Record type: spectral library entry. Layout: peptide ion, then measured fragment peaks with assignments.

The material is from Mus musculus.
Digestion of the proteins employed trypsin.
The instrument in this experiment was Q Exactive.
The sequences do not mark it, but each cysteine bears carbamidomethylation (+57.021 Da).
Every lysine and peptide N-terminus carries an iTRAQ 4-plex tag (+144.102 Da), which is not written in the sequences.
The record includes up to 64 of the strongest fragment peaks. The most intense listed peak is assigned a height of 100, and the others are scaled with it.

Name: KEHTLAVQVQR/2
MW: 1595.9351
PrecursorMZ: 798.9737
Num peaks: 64
110.071 15 immonium H
121.875 7
136.062 9
145.108 42 intact tag
158.092 14 y1-NH3
168.404 7
175.119 56 y1
228.134 11 int VQ
228.183 15
251.682 10
253.462 10
269.124 14
276.151 9
286.150 18 y2-NH3
291.214 100
303.178 13 y2
308.172 13
352.558 8
353.537 8
362.252 22
370.718 13
382.717 9
388.267 12
392.262 55
417.306 9 b1
438.283 10
447.918 8
449.275 20 b5 2+
454.279 17
484.791 39 b6 2+
504.134 9
522.307 13
523.305 20
525.314 10 b7-H2O 2+
526.262 11
530.303 9 y4
534.263 9
534.328 12 b7 2+
539.333 17
546.351 29 b2
598.356 10 b8 2+
650.365 14
651.346 10
655.415 17 a3
683.413 12 b3
688.377 10
700.413 21 y6
726.922 17
766.448 20 b4-H2O
781.452 12
784.465 14 b4
789.970 10 p-H2O 2+
790.973 12
813.495 41 y7
823.616 9
897.534 9 b5
914.542 49 y8
968.578 29 b6
1033.592 11 y9-H2O
1051.600 76 y9
1067.641 14 b7
1180.647 47 y10
1435.819 14
1452.844 73
Conf.: secure, 99%

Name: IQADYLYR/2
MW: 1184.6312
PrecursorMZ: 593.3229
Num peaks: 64
102.055 13
110.071 50
120.081 35
133.043 19
136.076 66 immonium Y
145.108 65 intact tag
145.114 12
149.638 10
158.092 20 y1-NH3
159.091 21
163.118 22
175.119 100 y1
183.149 11
185.092 19
207.138 14
230.198 12 a1
233.128 12
258.194 13 b1
260.136 10
274.152 15
278.175 18
291.214 52
292.177 9
321.156 19 y2-NH3
347.168 15
348.236 45
355.069 17
386.252 10 b2
387.235 12
388.267 15
402.246 30
423.199 22
460.241 10
461.320 23
484.246 12
501.314 16
522.269 31
542.342 20
550.300 15
558.372 33
562.307 34
563.268 16
572.316 34 b4
581.269 19
588.807 18
612.305 11
614.329 54 y4
633.336 26
636.385 9
641.409 23
648.349 10
651.347 14
664.377 12
735.382 16 b5
740.481 12
745.333 11
749.399 13
800.393 21 y6
832.435 22
841.383 10
911.430 12 y7-NH3
928.452 46 y7
979.501 49
1041.538 90
Conf.: secure, 98%

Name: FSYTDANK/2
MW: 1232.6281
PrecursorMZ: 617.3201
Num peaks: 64
110.071 17
112.087 6
136.076 12 immonium Y
145.109 100 intact tag
158.092 13
163.118 8
175.119 72
178.213 7
202.130 17
216.182 23
228.182 12
231.138 6
244.177 42
246.157 6
255.108 15
258.193 8
271.176 9
272.135 11
274.187 10 y1-NH3
287.220 12
288.203 13
291.214 57 y1
292.178 9 b1
301.082 8
305.176 20
315.214 31
330.205 6
333.171 53
344.155 6
368.229 20
372.236 21
374.156 14
378.247 14
379.212 7 b2
390.284 7
404.299 8
405.258 12 y2
418.261 37
429.259 25
446.255 63
471.274 7
473.284 6
476.296 24 y3
486.280 8
488.295 17
498.279 54
503.275 9
516.291 37
555.300 12
571.328 10
573.315 13 y4-H2O
574.406 6
581.316 21
589.344 11
591.323 6 y4
599.326 35
635.388 8
679.355 6
692.369 11 y5
697.361 5
758.350 11 b5
942.463 15 y7
1072.520 7
1089.533 23
Conf.: secure, 99%

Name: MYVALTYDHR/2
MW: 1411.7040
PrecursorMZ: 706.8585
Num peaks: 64
110.071 11 immonium H
136.076 5 immonium Y
145.108 18 intact tag
145.114 3
155.093 2
156.077 2
157.108 3 y1-H2O
158.092 6 y1-NH3
175.119 37 y1
188.151 3
215.140 2 int LT
235.144 2 int YV-CO
246.156 3
248.155 9 a1
252.145 4
253.093 2 int DH
258.193 3
260.136 4
263.137 2 int YV
271.176 2
276.150 19 b1
277.139 4
278.125 2
288.203 6
291.215 7
294.167 9 y2-H2O
295.112 2
295.151 8 y2-NH3
312.177 100 y2
334.175 2 int YVA
371.277 5
380.144 2 int TYD
410.178 3 y3-NH3
411.217 3 a2
432.184 9
439.213 20 b2
470.346 4
489.206 2
510.286 9 a3
538.282 20 b3
573.239 2 y4-NH3
577.273 2
590.267 2 y4
609.320 19 b4
646.352 2
652.267 2
689.318 2
691.315 5 y5
722.402 3 b5
741.345 2
804.399 6 y6
805.438 2 b6-H2O
858.413 2 y7-NH3
875.437 15 y7
974.505 8 y8
979.524 4
980.524 11
1120.550 2 y9-NH3
1137.568 12 y9
1152.574 4
1250.593 2
1251.590 2
1267.594 4
1268.609 18
Conf.: secure, 99%